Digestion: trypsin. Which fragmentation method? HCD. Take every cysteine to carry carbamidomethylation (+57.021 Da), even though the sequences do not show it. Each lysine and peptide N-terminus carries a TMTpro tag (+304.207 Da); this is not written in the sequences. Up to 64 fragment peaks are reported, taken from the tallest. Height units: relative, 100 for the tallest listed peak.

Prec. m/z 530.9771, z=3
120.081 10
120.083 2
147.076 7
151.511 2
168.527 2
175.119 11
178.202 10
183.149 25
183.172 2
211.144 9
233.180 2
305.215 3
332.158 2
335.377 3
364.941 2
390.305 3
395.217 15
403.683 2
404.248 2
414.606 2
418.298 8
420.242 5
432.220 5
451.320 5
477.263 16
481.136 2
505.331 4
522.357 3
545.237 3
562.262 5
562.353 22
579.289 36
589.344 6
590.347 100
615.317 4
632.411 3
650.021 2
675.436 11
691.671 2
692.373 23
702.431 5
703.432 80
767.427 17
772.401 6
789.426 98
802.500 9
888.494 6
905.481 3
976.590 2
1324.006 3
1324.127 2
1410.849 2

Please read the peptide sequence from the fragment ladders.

The neutral mass is 1589.909 Da for the 3+ precursor at m/z 530.9771.

The y series is read from the C-terminus and starts from water plus a proton (19.018):
y1 175.119: +156.101 = R
y3 432.220: +257.101 = a gap consistent with A + W, or C(+57.02) + P, or E + Q
y4 579.289: +147.069 = F
y5 692.373: +113.084 = L/I
y6 789.426: +97.053 = P
y7 888.494: +99.068 = V
Interval from the last y ion to the full peptide (MH+): 702.42 = residues not identified by this step

Here is the b series, read from the N-terminus and starting from a proton (1.007):
b1 420.242: +419.235 = D with the terminal +304.21
b2 477.263: +57.021 = G
b3 590.347: +113.084 = L/I
b4 703.432: +113.085 = L/I
b5 802.500: +99.068 = V

These steps get as far as DGLLVPLF[257.101 Da]R, leaving the gaps open. I and L are not distinguished.

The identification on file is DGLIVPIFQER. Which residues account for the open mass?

QE weighs 257.101, for the gap of 257.101.
Peptide mass: 1589.910 Da (calculated).

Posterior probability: 0.99
What each peak is: 590.35 [b3] | 789.43 [y6] | 703.43 [b4] | 579.29 [y4] | 183.15 [PI-CO internal] | 692.37 [y5] | 562.35 [a3] | 477.26 [b2] | 395.22 [y6^2+] | 175.12 [y1] | 675.44 [a4] | 120.08 [imm. F] | 211.14 [PI internal] | 802.50 [b5] | 772.40 [y6-NH3] | 888.49 [y7] | 562.26 [y4-NH3] | 420.24 [b1] | 432.22 [y3] | 615.32 [PIFQE internal] | 305.22 [whole tag]